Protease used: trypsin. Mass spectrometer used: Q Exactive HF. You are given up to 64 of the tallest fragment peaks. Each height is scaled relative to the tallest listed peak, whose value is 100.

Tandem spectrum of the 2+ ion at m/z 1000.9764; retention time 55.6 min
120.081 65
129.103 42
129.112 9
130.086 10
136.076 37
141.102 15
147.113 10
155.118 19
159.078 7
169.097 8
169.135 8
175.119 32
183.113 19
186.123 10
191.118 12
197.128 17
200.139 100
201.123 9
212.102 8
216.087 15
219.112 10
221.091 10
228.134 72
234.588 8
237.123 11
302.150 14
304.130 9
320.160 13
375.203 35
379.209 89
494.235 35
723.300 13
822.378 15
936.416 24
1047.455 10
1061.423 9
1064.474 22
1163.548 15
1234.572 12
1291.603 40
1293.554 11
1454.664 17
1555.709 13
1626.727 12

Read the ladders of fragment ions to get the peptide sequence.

Neutral precursor mass: 1999.938 Da, from m/z 1000.9764 at charge 2+.

From a start of water plus a proton (19.018), the y ions read from the C-terminal end:
y1 175.119: +156.101 = R
y3 379.209: +204.090 = a mass that would fit F + G
y4 494.235: +115.026 = D
y6 723.300: +229.065 = a mass that would fit D + N
y7 822.378: +99.078 = V
y8 936.416: +114.038 = N
y9 1064.474: +128.058 = Q
y10 1163.548: +99.074 = V
y11 1234.572: +71.024 = A
y12 1291.603: +57.031 = G
y13 1454.664: +163.061 = Y
y14 1555.709: +101.045 = T
What remains between the final y ion and the whole peptide (MH+)? 445.24 = a gap, left open

The b ions, taken from the N-terminus, build up from a proton (1.007):
b2 228.134: +227.127 = a mass that would fit A + R, or L/I + N, or Q + V
b3 375.203: +147.069 = F

b 375.203 plus y 1555.709 differs from the neutral mass plus two protons by 71.04 = A

Putting the steps together: (227.127 Da)FATYGAVQNV(229.065 Da)D(204.090 Da)R. This is not a full sequence.

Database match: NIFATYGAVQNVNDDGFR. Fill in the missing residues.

Gap 227.127 -> NI (227.127)
Gap 229.065 -> ND (229.070)
Gap 204.090 -> GF (204.090)
Total: 1999.939 Da calculated, 1999.938 Da from the precursor.

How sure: 99%
Ion assignments: 120.081 = F immonium; 129.112 = R immonium; 136.076 = Y immonium; 175.119 = y1; 191.118 = internal-FA-CO; 200.139 = a2; 219.112 = internal-FA; 221.091 = internal-YG; 228.134 = b2; 302.150 = internal-FAT-H2O; 320.160 = internal-FAT; 375.203 = b3; 379.209 = y3; 494.235 = y4; 723.300 = y6; 822.378 = y7; 936.416 = y8; 1047.455 = y9-NH3; 1064.474 = y9; 1163.548 = y10; 1234.572 = y11; 1291.603 = y12; 1454.664 = y13; 1555.709 = y14